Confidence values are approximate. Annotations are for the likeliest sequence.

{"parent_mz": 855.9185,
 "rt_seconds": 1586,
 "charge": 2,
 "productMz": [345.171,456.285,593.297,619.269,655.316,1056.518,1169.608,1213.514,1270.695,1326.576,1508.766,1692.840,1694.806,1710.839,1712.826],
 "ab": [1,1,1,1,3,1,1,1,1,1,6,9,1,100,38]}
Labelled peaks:
- y4, 456.285
- y10, 1056.518
- y11, 1169.608
- y14, 1508.766
- b6, 655.316
- b13, 1326.576
- b12-H2O²⁺, 619.269
Leading candidate: AMHTTLGDDEALAPLR
Match probability: 90%
Runners-up: none in contention
Chemical formula: C72H119N21O25S
Calculated monoisotopic mass: 1709.8407 Da
Error: -10.6 ppm
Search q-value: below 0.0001
Protein: Cytoskeleton assembly control protein (PDIGIT_LOCUS8702, A0A9W4UFQ7)
Position in protein: 214-229
Neutral mass: 1709.822 Da
Stretches of unproven order: A1-M2, H3-T5, G7-L12, P14-R16

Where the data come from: Sample organism: Periconia digitata. The sample: strain: Y3 (CNCM I-4278); material: mycelium. Digestion of the proteins employed trypsin. The instrument in this experiment was timsTOF Pro.